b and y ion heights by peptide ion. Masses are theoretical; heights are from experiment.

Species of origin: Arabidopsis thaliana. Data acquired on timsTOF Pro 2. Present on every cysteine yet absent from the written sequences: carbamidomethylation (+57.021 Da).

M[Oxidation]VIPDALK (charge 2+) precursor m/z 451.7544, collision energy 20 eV
  {543.314, 100.0} <y(5)>
  {656.398, 96.0} <y(6)>
  {331.234, 89.4} <y(3)>
  {755.466, 49.7} <y(7)>
  {247.111, 48.3} <b(2)>
  {360.195, 46.4} <b(3)>
  {446.261, 43.0} <y(4)>

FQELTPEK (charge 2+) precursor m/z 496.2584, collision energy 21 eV
  {716.383, 100.0} <y(6)>
  {844.441, 71.1} <y(7)>
  {474.256, 68.2} <y(4)>
  {587.340, 61.2} <y(5)>
  {276.155, 54.7} <y(2)>
  {373.208, 54.7} <y(3)>
  {619.309, 51.2} <b(5)>
  {716.361, 49.2} <b(6)>
  {276.134, 44.3} <b(2)>
  {845.404, 42.8} <b(7)>
  {518.261, 28.9} <b(4)>
  {405.177, 25.4} <b(3)>

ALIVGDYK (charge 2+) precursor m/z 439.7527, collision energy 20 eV
  {581.293, 100.0} <y(5)>
  {482.225, 72.3} <y(4)>
  {425.203, 58.2} <y(3)>
  {694.377, 46.9} <y(6)>
  {807.461, 37.3} <y(7)>

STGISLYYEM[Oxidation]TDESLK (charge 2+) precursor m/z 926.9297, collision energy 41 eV
  {246.108, 100.0} <b(3)>
  {839.382, 91.0} <y(7)>
  {559.309, 72.3} <b(6)>
  {1131.487, 70.5} <y(9)>
  {968.424, 65.0} <y(8)>
  {722.372, 52.4} <b(7)>
  {1294.551, 50.0} <y(10)>
  {1494.667, 33.7} <y(12)>
  {476.271, 28.9} <y(4)>

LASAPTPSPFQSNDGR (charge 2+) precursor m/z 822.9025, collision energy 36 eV
  {343.198, 100.0} <b(4)>
  {1302.607, 91.5} <y(12)>
  {676.301, 75.2} <y(6)>
  {823.369, 66.7} <y(7)>
  {541.298, 65.9} <b(6)>
  {920.422, 57.4} <y(8)>
  {822.436, 51.2} <b(9)>
  {1104.507, 46.5} <y(10)>

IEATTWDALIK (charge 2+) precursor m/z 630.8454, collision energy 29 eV
  {243.134, 100.0} <b(2)>
  {415.219, 63.0} <b(4)>
  {947.520, 60.3} <y(8)>
  {559.345, 54.3} <y(5)>
  {314.171, 47.5} <b(3)>
  {745.424, 47.5} <y(6)>
  {1147.599, 43.8} <y(10)>
  {1018.557, 42.0} <y(9)>
  {846.472, 40.6} <y(7)>
  {1114.578, 24.7} <b(10)>

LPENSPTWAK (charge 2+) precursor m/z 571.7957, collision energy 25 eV
  {803.405, 100.0} <y(7)>
  {925.441, 87.0} <b(8)>
  {739.362, 70.3} <b(7)>
  {454.230, 69.6} <b(4)>
  {404.229, 63.0} <y(3)>
  {932.447, 63.0} <y(8)>
  {602.330, 62.3} <y(5)>
  {689.362, 56.5} <y(6)>
  {505.277, 55.8} <y(4)>
  {996.479, 47.1} <b(9)>
  {1029.500, 35.5} <y(9)>

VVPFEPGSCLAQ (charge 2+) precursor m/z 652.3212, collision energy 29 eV
  {572.308, 100.0} <b(5)>
  {296.197, 89.4} <b(3)>
  {732.334, 67.4} <y(7)>
  {491.228, 64.6} <y(4)>
  {1157.566, 56.7} <b(11)>
  {1105.498, 51.8} <y(10)>
  {973.445, 51.1} <b(9)>
  {861.377, 43.3} <y(8)>
  {813.414, 17.0} <b(8)>